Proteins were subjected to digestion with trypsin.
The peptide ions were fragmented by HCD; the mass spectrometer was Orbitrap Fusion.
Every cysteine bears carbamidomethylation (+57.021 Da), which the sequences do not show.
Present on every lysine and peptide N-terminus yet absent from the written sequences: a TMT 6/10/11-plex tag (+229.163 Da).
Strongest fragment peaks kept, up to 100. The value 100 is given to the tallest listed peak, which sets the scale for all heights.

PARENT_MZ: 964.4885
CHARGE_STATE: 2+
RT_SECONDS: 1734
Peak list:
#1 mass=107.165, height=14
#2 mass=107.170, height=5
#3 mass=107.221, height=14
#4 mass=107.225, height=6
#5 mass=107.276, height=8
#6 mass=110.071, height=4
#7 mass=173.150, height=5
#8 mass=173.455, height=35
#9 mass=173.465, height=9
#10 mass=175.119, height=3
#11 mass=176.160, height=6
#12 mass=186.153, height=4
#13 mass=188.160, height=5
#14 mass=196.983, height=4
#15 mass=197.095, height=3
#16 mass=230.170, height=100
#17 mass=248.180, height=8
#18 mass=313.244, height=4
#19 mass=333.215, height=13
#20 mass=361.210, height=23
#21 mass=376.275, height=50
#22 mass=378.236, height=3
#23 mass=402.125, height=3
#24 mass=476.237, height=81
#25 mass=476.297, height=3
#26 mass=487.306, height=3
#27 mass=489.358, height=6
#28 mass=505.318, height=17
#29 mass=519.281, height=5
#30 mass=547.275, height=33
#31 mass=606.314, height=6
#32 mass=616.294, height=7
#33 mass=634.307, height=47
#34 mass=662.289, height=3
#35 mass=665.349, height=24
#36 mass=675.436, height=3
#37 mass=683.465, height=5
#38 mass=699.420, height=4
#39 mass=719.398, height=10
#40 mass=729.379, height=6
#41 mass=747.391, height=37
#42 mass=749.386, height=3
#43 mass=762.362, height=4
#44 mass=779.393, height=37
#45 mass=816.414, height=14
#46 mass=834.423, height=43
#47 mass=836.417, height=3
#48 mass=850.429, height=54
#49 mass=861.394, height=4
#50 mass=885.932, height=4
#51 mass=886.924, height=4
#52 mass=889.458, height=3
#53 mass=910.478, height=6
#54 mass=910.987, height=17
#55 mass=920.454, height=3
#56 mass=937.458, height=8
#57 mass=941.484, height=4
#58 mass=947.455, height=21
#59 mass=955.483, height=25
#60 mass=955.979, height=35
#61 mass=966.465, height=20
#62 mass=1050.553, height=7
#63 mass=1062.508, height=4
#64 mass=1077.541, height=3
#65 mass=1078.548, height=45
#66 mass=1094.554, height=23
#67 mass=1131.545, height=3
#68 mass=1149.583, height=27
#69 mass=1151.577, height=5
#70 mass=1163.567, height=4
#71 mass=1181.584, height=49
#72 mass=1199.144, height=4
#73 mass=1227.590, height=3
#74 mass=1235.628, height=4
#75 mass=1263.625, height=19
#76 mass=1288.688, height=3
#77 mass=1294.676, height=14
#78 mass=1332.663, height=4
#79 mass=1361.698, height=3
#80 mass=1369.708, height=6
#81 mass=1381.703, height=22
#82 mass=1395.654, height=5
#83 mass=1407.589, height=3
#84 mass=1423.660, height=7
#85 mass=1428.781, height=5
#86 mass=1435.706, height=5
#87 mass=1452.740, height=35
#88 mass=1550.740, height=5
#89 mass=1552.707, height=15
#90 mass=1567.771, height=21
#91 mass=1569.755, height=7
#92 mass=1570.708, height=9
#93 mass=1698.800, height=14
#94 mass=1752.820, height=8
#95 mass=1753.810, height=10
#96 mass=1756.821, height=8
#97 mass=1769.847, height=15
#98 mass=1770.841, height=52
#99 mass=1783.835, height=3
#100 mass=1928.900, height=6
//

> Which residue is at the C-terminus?
K, that is, lysine.

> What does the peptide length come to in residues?
Its length is 13 residues.

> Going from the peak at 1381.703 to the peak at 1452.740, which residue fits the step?
Difference 71.037, in line with alanine (A) (residue mass 71.037).

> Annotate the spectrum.
376.275 (y1) | 505.318 (y2) | 665.349 (y3) | 779.393 (y4) | 850.429 (y5) | 1094.554 (y7) | 1181.584 (y8) | 1294.676 (y9) | 1381.703 (y10) | 1452.740 (y11) | 1567.771 (y12) | 361.210 (b1) | 476.237 (b2) | 547.275 (b3) | 634.307 (b4) | 747.391 (b5) | 834.423 (b6) | 1078.548 (b8) | 1149.583 (b9) | 1263.625 (b10) | 1423.660 (b11) | 1552.707 (b12) | 487.306 (y2-H2O) | 762.362 (y4-NH3) | 1163.567 (y8-H2O) | 1435.706 (y11-NH3) | 1550.740 (y12-NH3) | 616.294 (b4-H2O) | 729.379 (b5-H2O) | 816.414 (b6-H2O) | 947.455 (b7-H2O) | 333.215 (a1) | 519.281 (a3) | 606.314 (a4) | 719.398 (a5) | 1050.553 (a8) | 1235.628 (a10) | 955.483 (precursor-H2O++) | 955.979 (precursor-NH3++) | 230.170 (whole tag)

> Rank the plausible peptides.
MDASLSMLANCEK, probability 99%

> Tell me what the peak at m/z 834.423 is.
The peak at m/z 834.423 belongs to b6, i.e. the first 6 residues (MDASLS), charge 1+.